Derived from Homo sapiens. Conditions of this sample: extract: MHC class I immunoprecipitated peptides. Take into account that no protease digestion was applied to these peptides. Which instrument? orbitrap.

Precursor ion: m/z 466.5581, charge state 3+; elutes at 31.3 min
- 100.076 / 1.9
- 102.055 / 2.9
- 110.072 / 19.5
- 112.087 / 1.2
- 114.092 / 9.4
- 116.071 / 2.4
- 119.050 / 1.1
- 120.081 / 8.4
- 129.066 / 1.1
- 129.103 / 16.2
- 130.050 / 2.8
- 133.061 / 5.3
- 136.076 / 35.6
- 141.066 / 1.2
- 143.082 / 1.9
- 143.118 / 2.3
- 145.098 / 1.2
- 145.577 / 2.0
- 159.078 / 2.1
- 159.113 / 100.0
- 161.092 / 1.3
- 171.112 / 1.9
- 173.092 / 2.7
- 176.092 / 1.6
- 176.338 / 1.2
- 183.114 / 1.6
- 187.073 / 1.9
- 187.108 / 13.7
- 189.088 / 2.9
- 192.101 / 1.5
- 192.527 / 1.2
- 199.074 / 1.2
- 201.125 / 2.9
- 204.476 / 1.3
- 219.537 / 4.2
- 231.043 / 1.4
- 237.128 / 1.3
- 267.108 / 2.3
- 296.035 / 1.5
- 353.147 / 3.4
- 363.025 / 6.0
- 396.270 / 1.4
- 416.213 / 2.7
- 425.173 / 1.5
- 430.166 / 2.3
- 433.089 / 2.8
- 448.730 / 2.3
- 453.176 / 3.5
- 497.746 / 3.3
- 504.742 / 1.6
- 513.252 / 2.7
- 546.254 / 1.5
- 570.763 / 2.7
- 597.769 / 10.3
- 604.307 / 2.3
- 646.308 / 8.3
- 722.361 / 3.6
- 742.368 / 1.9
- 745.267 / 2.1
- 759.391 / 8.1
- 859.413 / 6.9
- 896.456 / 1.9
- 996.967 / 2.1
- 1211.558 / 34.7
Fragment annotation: E immonium 102.06 | H immonium 110.07 | R-NH3 immonium 112.09 | y1 133.06 | Y immonium 136.08 | internal VA-CO 143.12 | internal AD-CO 159.08 | a2 159.11 | internal VA 171.11 | internal AD 187.07 | b2 187.11 | internal EH 267.11 | y3 353.15 | y7^2 448.73 | internal ADEH 453.18 | y8-NH3^2 504.74 | y8^2 513.25 | y9^2 570.76 | y10-NH3^2 597.77 | y5 646.31 | y6-NH3 742.37 | y6 759.39 | y7 896.46 | y10 1211.56
Shortlist:
1. SVADEHLRHYGN (0.99)
Chemical formula: C59H88N20O20; Monoisotopic mass: 1396.6484 Da; Precursor error: +2.9 ppm; Matched intensity: 70%; Bonds covered: 8 of 11; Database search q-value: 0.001; From protein: Protein tweety homolog 2 (TTYH2, Q9BSA4); Location: 519-530; Protein's organism: Homo sapiens; Observed mass: 1396.652 Da; Order taken from the database: S1-V2, R8-H9, Y10-G11